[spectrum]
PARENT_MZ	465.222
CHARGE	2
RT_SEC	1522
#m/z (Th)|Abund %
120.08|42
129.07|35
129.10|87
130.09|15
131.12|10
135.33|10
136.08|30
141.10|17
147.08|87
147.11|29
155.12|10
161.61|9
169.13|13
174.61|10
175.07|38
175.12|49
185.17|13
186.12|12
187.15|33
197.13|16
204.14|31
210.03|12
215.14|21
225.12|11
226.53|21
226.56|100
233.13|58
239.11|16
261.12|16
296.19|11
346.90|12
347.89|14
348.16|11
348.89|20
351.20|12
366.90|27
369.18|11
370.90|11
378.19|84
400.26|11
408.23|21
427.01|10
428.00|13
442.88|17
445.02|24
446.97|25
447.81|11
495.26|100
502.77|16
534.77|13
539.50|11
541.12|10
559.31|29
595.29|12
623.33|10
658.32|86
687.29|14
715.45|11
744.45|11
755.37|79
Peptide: SSPYSGFGK
Estimated probability: 0.99
Monoisotopic mass: 928.4290 Da
Bond coverage: 7 of 8
Measured neutral mass: 928.429 Da
Residues whose order the peaks leave open: none
Annotation:
| m/z | ion |
|---|---|
| 147.11 | y1 |
| 204.14 | y2 |
| 351.20 | y3 |
| 408.23 | y4 |
| 495.26 | y5 |
| 658.32 | y6 |
| 755.37 | y7 |
| 378.19 | y7(2+) |
| 175.07 | b2 |
| 129.10 | y1-H2O |
| 130.09 | y1-NH3 |
| 186.12 | y2-H2O |
| 369.18 | y7-H2O(2+) |
| 147.08 | a2 |
| 233.13 | internal PY-CO |
| 261.12 | internal PY |
| 348.16 | internal SPY |
| 120.08 | Imm-F |
| 136.08 | Imm-Y |

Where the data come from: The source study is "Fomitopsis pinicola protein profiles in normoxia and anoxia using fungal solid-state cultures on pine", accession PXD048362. The sample material stems from Fomitopsis pinicola. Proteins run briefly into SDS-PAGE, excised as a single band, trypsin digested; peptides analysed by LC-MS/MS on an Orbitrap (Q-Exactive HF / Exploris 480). Protease used: trypsin. These spectra were measured on Orbitrap Exploris 480.